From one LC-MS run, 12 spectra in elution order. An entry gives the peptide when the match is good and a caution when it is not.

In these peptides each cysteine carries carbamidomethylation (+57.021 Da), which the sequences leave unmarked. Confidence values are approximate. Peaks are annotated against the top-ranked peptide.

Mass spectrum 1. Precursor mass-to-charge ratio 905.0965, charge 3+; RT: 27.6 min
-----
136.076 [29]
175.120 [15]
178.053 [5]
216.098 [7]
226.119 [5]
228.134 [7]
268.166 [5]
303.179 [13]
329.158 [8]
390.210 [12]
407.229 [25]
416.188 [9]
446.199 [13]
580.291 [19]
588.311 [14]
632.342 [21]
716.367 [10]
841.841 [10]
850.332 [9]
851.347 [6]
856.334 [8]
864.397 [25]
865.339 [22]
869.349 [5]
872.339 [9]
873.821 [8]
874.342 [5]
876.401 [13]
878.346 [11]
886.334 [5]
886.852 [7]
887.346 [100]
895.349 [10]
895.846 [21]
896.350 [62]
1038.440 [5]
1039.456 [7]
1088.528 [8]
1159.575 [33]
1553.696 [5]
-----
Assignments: y3 407.23; y5 632.34; y10 1159.58; y10++ 580.29; b11 1088.53; b15 1553.70; b3-H2O 268.17; imm. Y 136.08
First choice: ATLETTSGNNVYSSQPSQSQPQPYK picked at isotope +1 (60%)

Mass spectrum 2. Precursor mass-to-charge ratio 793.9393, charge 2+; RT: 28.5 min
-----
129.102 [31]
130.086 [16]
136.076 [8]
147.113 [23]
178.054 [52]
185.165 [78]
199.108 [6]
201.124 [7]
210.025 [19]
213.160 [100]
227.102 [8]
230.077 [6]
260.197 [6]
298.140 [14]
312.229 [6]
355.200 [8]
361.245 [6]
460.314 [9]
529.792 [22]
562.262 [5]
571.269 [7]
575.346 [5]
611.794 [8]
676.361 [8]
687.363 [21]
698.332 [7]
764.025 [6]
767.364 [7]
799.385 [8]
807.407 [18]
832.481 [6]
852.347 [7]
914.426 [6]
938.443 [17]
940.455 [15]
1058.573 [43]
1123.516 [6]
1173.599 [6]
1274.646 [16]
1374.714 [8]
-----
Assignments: y1 147.11; y2 260.20; y3 361.25; y4 460.31; y5 575.35; y7 832.48; y9 1058.57; y9++ 529.79; y10 1173.60; y11 1274.65; y12++ 687.36; b2 213.16; b3 312.23; y1-H2O 129.10; y1-NH3 130.09; a2 185.17; int PE-CO 199.11; int VT 201.12; int PE 227.10; int PEK 355.20; int PEKEDV 698.33
First choice: VLVTDPEKEDVTLK picked at isotope +1 (99%)

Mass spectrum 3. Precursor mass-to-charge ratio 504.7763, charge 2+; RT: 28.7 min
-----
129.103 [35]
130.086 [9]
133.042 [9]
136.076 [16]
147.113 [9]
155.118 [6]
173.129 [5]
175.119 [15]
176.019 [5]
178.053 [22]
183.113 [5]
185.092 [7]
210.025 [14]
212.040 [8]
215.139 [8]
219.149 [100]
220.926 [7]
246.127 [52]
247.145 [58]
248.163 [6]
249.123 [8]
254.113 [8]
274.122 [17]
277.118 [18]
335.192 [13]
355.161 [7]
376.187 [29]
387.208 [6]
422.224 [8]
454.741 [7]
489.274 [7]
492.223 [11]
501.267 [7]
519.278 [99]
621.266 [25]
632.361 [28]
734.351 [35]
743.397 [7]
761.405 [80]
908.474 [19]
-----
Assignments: y1 147.11; y2 248.16; y3 335.19; y4 422.22; y5 519.28; y6 632.36; y7 761.41; y8 908.47; y8++ 454.74; b2 247.15; b3 376.19; b4 489.27; y1-H2O 129.10; y1-NH3 130.09; y5-H2O 501.27; y7-H2O 743.40; a2 219.15; int PS 185.09; int FE-CO 249.12; int FE 277.12
First choice: VFEIPSSTK picked at isotope +1 (99%)

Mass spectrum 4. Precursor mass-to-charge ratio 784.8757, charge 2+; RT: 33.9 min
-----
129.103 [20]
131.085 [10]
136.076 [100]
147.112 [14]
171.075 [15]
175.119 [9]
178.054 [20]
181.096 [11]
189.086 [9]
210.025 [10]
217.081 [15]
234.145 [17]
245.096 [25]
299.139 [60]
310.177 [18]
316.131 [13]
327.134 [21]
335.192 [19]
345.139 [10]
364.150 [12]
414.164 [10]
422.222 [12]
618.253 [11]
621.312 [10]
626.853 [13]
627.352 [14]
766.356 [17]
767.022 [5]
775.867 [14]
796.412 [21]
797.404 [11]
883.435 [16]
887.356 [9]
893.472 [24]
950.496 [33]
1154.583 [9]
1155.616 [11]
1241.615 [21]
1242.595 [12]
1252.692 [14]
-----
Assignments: y1 147.11; y2 310.18; y8 796.41; y9 893.47; y10 950.50; y12 1154.58; y13 1241.62; y13++ 621.31; b2 327.13; b3 414.16; b5 618.25; y1-H2O 129.10; a2 299.14; precursor-NH3++ 775.87; imm. Y 136.08
First choice: YYSGFGPSGTGAIYK picked at isotope +1 (99%)

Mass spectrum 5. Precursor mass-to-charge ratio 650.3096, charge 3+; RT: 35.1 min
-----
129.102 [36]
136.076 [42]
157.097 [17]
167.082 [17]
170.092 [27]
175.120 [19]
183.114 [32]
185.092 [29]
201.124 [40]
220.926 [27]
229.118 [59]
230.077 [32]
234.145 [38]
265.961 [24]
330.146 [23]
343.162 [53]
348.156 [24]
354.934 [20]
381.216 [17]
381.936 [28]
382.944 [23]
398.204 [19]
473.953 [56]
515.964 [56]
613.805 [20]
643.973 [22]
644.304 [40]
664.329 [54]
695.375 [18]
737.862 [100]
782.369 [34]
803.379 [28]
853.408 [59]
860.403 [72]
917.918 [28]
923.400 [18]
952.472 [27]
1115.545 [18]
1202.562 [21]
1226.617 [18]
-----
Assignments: y2 234.15; y3 381.22; y6 695.38; y11++ 613.81; y12++ 664.33; y13++ 737.86; y14++ 803.38; y15++ 860.40; y16++ 917.92; b2 229.12; b3 343.16; y1-H2O 129.10; a2 201.12; precursor-H2O+++ 643.97; precursor-NH3+++ 644.30; int DN 230.08
First choice: LDNMFTSDSNKSNLFSK picked at isotope +1 (99%)

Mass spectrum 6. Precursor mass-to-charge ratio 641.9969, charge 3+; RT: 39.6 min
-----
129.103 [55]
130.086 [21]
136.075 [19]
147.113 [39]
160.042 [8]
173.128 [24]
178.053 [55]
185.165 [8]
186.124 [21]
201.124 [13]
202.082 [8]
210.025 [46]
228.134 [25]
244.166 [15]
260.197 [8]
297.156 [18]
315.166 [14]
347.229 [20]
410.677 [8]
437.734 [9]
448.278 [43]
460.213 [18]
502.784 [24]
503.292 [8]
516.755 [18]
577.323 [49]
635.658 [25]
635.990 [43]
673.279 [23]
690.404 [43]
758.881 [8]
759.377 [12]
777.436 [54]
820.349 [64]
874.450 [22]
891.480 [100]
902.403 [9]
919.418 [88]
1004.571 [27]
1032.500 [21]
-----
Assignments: y1 147.11; y2 260.20; y3 347.23; y4 448.28; y5 577.32; y6 690.40; y7 777.44; y8 891.48; y9 1004.57; y9++ 502.78; b2 186.12; b3 315.17; b6 673.28; b7 820.35; b7++ 410.68; b8 919.42; b8++ 460.21; b9 1032.50; b9++ 516.76; y1-H2O 129.10; y1-NH3 130.09; y8-NH3 874.45; y8-NH3++ 437.73; b3-H2O 297.16; precursor-H2O+++ 635.66; precursor-NH3+++ 635.99; int SL-CO 173.13; int SL 201.12; int NS 202.08; int IN 228.13
First choice: GKENDEFVINSLETSIK picked at isotope +1 (99%)

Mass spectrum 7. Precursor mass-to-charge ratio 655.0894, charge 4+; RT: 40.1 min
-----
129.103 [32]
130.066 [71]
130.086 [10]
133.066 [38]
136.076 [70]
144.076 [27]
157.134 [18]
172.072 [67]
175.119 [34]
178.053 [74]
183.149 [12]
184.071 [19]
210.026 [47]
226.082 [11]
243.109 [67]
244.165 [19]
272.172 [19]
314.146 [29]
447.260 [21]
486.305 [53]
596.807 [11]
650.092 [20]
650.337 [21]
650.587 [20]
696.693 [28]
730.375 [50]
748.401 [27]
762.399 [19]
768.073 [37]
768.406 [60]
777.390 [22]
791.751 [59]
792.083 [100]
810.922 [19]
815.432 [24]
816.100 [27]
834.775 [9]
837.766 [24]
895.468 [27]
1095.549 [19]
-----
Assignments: y1 175.12; y4 486.31; y6 748.40; y7 895.47; y18+++ 696.69; y19+++ 730.38; y20+++ 768.07; y21+++ 791.75; y22+++ 815.43; b2 172.07; b3 243.11; b4 314.15; b3-NH3 226.08; a2 144.08; precursor-H2O++++ 650.09; precursor-NH3++++ 650.34; precursor-NH3++++ isotope 650.59; y20+++ isotope 768.41; y21+++ isotope 792.08
First choice: NGAAITGVTDRNTVVNHFFDTPIR picked at isotope +2 (80%) or NGAAITGVTDRN[+0.9840]TVVNHFFDTPIR picked at isotope +1 (5%)
Deamidation and a 13C precursor both add about 1 Da.

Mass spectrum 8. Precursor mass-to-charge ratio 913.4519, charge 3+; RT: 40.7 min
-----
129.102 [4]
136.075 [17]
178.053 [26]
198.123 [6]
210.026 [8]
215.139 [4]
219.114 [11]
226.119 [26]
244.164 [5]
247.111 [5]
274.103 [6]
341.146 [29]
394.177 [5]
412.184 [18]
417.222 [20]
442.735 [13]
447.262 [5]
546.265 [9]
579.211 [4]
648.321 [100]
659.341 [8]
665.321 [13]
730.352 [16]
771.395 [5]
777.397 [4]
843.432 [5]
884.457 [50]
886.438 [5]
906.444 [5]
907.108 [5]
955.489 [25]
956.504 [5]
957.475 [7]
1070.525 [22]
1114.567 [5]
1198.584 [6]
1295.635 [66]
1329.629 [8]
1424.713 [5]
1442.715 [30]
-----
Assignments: no ion series assigned
First choice: unassigned

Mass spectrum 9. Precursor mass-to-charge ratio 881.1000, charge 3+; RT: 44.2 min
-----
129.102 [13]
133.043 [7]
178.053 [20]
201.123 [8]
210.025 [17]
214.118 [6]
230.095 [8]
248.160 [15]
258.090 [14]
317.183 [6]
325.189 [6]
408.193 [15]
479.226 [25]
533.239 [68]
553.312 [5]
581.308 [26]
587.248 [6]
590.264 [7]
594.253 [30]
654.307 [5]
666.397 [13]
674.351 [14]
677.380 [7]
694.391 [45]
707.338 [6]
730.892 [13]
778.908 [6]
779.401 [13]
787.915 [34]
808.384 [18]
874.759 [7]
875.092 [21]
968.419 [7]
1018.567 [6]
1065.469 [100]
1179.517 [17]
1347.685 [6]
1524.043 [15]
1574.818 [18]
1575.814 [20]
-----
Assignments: y2 248.16; y3 408.19; y4 479.23; y5 594.25; y6 707.34; y7 808.38; y8 968.42; y9 1065.47; y9++ 533.24; y10 1179.52; y10++ 590.26; b6 581.31; b7 694.39; b10 1018.57; b13 1347.69; b13++ 674.35; b14++ 730.89; b15 1574.82; b15++ 787.92; y1-H2O 129.10; b15-H2O++ 778.91; b15-NH3++ 779.40; a6 553.31; a7 666.40; precursor-NH3+++ 874.76; int NV 214.12; int PC-CO 230.10; int PC 258.09; int PIN 325.19; int PCTID 587.25; int PINVDD 654.31; imm. C(cam) 133.04; precursor-NH3+++ isotope 875.09; b15 isotope 1575.81
First choice: STGVVHIPINVDDLNPCTIDACTK picked at isotope +2 (99%)

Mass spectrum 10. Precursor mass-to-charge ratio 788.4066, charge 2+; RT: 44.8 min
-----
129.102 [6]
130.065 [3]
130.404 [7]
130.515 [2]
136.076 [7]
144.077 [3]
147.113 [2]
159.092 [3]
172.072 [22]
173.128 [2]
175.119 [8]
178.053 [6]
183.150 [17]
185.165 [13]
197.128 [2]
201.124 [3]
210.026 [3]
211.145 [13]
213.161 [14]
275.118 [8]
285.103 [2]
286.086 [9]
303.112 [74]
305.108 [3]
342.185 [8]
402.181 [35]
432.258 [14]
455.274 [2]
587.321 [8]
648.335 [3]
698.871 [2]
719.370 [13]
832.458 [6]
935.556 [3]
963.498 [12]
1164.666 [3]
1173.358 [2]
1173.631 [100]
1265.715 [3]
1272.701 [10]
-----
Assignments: y1 175.12; y4 432.26; y6 648.34; y7 719.37; y8 832.46; y9 963.50; y11 1173.63; y11++ 587.32; y12 1272.70; b2 172.07; b3 303.11; b4 402.18; b3-H2O 285.10; b3-NH3 286.09; a2 144.08; a3 275.12; int PI-CO 183.15; int VP 197.13; int PI 211.15; int PIM 342.19
First choice: NGMVPIMIATDVASR picked at isotope +1 (99%)

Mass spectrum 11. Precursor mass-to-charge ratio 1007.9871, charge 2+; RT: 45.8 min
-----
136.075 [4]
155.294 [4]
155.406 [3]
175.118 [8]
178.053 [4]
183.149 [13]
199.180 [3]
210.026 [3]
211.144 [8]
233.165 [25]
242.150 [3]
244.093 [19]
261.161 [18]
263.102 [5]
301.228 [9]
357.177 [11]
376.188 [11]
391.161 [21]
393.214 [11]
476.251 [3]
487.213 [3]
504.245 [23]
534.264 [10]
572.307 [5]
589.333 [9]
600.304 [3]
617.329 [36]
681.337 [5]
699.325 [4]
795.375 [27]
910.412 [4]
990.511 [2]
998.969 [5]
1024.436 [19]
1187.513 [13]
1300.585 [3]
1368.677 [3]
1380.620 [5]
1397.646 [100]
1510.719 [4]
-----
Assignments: y1 175.12; y5 534.26; y6 681.34; y7 795.38; y8 910.41; y9 1024.44; y10 1187.51; y11 1300.59; y12 1397.65; y12++ 699.33; y13 1510.72; b2 261.16; b3 376.19; b4 504.25; b5 617.33; b8 990.51; y12-NH3 1380.62; b4-NH3 487.21; b5-NH3 600.30; a2 233.17; a4 476.25; a5 589.33; precursor-NH3++ 998.97; int LP-CO 183.15; int LP 211.14; int QL 242.15; int DQ 244.09; int FD 263.10; int DQL 357.18; int FDQ 391.16; imm. Y 136.08
First choice: IFDQLPLYNDNFGSQSR picked at isotope +1 (99%)

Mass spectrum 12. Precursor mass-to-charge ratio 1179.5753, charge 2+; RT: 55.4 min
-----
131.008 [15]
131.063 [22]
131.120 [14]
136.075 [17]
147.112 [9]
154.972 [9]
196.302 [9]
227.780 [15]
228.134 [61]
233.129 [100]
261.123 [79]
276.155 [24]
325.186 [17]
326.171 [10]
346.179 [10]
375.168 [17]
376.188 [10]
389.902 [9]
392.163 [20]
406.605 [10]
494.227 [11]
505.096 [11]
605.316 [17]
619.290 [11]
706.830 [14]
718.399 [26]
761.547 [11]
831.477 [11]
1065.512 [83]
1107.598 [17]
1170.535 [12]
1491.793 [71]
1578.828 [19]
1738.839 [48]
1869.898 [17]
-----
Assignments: y1 147.11; y2 276.16; y5 605.32; y6 718.40; y7 831.48; y9 1107.60; y13 1491.79; y14 1578.83; y16 1869.90; y18++ 1065.51; b2 228.13; b3 325.19; b5 619.29; int PY-CO 233.13; int PY 261.12; int NPY 375.17; int VEF 376.19; int PYM 392.16; imm. Y 136.08
First choice: INPYMCSPSTVEFILTEVEK picked at isotope +1 (99%)

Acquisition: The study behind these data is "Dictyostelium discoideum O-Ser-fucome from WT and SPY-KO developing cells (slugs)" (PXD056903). The origin of the sample is Dictyostelium discoideum. Sample conditions: strain: AX3; genotype: wild type; treatment: immunoprecipitation with anti-O-Ser-fucose antibody; extract: anti-FOS immunoprecipitate. Peptides were produced with trypsin as the protease. Acquired on Q Exactive Plus with HCD.